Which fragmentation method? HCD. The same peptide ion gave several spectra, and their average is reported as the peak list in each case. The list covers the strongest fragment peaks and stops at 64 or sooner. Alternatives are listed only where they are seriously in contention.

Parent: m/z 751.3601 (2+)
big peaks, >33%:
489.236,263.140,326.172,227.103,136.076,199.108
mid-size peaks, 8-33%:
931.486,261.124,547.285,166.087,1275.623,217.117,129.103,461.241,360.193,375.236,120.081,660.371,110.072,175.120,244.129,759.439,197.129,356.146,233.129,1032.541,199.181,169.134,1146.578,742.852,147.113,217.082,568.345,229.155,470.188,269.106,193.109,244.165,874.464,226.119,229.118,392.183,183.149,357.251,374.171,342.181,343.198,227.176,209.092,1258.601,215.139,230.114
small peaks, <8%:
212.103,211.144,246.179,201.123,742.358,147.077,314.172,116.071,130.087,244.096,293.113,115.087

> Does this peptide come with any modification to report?
None to report.

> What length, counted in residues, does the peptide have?
A total of 14 residues.

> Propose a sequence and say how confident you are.
PEENTGDVIGDLSR
Certainty: confident
Could also be: none

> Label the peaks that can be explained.
227.103	b2
199.108	a2
931.486	y9
547.285	y5
1275.623	y12
375.236	y3
660.371	y6
175.120	y1
759.439	y7
356.146	b3
1032.541	y10
1146.578	y11
742.852	prec-NH3^2
470.188	b4
874.464	y8
209.092	b2-H2O
1258.601	y12-NH3
742.358	prec-H2O^2

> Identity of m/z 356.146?
m/z 356.146, ion b3, the first 3 residues (PEE), charge 1+.

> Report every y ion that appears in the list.
y1, y3, y5, y6, y7, y8, y9, y10, y11 and y12.

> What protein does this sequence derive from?
Elongation factor G (fusA, P0A6M8), residues 624 to 637.